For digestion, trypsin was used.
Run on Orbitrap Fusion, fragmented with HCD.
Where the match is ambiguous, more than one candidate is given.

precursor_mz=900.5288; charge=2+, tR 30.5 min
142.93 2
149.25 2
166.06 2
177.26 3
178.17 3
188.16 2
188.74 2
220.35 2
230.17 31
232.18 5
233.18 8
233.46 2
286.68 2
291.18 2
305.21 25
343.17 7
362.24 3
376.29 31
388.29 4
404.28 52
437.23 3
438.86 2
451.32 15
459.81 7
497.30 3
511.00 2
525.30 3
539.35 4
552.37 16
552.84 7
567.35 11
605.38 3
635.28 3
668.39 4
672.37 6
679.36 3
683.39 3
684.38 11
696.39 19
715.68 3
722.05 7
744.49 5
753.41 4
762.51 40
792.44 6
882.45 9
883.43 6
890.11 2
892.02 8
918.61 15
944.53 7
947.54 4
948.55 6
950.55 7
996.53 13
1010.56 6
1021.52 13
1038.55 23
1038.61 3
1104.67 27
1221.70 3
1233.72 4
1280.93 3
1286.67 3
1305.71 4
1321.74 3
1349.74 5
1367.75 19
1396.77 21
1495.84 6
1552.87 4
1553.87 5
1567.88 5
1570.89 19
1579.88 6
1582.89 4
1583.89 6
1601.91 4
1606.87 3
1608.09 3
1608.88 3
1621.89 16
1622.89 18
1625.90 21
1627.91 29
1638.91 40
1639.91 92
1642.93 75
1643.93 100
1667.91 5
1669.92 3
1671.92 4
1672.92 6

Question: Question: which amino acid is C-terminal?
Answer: Lysine (K)

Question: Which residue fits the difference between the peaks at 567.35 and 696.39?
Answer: The step is 129.04; glutamate (E) has residue mass 129.04 and matches it.

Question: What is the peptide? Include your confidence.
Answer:
1) [+304.2071]-VYEGERPLTK[+304.2071] | 99%

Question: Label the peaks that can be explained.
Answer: 305.21 tag ion, 343.17 GER internal, 376.29 a1, 404.28 b1, 451.32 y1, 459.81 y5++, 539.35 a2, 552.37 y2, 552.84 y7++, 567.35 b2, 668.39 a3, 696.39 b3, 744.49 y4-H2O, 753.41 b4, 762.51 y4, 882.45 b5, 892.02 prec-NH3++, 918.61 y5, 1010.56 a6, 1021.52 b6-NH3, 1038.55 b6, 1104.67 y7, 1233.72 y8, 1321.74 a9, 1349.74 b9, 1396.77 y9

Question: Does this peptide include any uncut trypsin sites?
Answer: None present.

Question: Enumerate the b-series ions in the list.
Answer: b1, b2, b3, b4, b5, b6 and b9.

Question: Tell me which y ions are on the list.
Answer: y1, y2, y4, y5, y7, y8 and y9.

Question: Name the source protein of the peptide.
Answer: Endoplasmic reticulum chaperone BiP (Hspa5, P06761), residues 465 to 474.